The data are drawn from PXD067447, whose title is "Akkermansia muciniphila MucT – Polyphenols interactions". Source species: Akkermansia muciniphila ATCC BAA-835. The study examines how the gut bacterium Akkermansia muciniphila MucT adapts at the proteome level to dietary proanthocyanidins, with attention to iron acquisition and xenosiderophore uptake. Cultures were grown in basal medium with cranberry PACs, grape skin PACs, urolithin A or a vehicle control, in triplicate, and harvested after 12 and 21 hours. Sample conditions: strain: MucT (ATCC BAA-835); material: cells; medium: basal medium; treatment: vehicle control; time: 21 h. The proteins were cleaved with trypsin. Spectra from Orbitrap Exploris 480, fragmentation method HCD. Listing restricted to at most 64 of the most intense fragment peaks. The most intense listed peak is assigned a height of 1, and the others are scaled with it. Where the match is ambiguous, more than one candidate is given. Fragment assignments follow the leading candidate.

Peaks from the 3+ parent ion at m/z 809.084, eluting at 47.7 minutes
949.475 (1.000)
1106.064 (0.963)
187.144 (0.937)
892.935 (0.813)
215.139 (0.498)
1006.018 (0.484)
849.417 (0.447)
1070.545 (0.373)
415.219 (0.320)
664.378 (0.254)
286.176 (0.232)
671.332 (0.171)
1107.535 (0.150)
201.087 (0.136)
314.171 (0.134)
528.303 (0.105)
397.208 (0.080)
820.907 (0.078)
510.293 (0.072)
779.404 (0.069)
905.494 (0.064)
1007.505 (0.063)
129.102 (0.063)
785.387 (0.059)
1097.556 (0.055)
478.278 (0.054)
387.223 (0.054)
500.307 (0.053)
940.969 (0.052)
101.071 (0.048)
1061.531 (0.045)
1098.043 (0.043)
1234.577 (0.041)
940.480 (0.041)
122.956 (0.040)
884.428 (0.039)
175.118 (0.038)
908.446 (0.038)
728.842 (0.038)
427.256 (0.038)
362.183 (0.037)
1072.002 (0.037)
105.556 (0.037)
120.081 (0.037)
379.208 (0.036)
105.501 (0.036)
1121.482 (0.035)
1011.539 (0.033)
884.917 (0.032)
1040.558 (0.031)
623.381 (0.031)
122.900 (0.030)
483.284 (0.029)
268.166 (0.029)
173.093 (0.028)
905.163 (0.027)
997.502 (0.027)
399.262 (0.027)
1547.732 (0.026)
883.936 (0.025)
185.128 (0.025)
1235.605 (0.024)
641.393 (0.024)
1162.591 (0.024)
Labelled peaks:
- 175.118: y1
- 379.208: y3
- 478.278: y4
- 664.378: y6
- 779.404: y7
- 908.446: y8
- 671.332: y11++
- 728.842: y12++
- 785.387: y13++
- 820.907: y14++
- 849.417: y15++
- 892.935: y16++
- 949.475: y17++
- 1006.018: y18++
- 1070.545: y19++
- 1106.064: y20++
- 1162.591: y21++
- 215.139: b2
- 286.176: b3
- 415.219: b4
- 528.303: b5
- 641.393: b6
- 1097.556: b20++
- 362.183: y3-NH3
- 883.936: y16-H2O++
- 884.428: y16-NH3++
- 940.969: y17-NH3++
- 997.502: y18-NH3++
- 1061.531: y19-H2O++
- 268.166: b3-H2O
- 397.208: b4-H2O
- 510.293: b5-H2O
- 623.381: b6-H2O
- 187.144: a2
- 387.223: a4
- 500.307: a5
- 173.093: int AE-CO
- 185.128: int LA
- 201.087: int AE
- 314.171: int LAE
- 427.256: int LAEI
- 120.081: Imm-F
Proposed peptide: TLAEILSGAIDRNYEDSVVFGR
Match confidence: very strong, 99%
Could also be: -
PTMs: none; Molecular formula: C106H169N29O36; Theoretical neutral mass: 2424.2285 Da; Cleavages seen: 18 of 21; Source protein: 4-hydroxy-tetrahydrodipicolinate reductase (dapB, B2UMF1); Neutral mass: 2424.230 Da; Order not shown by the fragments: R12-Y14, S17-V18